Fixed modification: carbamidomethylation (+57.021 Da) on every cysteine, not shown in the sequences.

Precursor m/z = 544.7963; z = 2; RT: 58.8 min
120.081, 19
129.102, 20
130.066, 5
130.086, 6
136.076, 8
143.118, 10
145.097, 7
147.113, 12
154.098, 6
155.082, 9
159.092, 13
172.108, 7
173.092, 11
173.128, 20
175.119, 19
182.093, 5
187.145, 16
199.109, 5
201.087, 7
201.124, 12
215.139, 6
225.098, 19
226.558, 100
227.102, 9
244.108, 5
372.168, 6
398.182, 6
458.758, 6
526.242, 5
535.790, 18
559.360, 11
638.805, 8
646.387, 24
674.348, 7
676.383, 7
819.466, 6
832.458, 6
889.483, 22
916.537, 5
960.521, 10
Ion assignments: 159.092: imm(W), 172.108: a2, 175.119: y1, 182.093: b2-H2O, 535.790: p-H2O²⁺, 559.360: y5, 646.387: y6, 832.458: y7, 889.483: y8, 960.521: y9
Candidate peptides:
- QAGWSSILAR [high]
Chemical formula: C48H77N15O14 | Bonds covered: 6 of 9 | Measured neutral mass: 1087.578 Da

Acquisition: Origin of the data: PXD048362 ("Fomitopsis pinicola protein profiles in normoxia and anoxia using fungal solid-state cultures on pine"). Derived from Fomitopsis pinicola. For digestion, trypsin was used. Run on Orbitrap Exploris 480.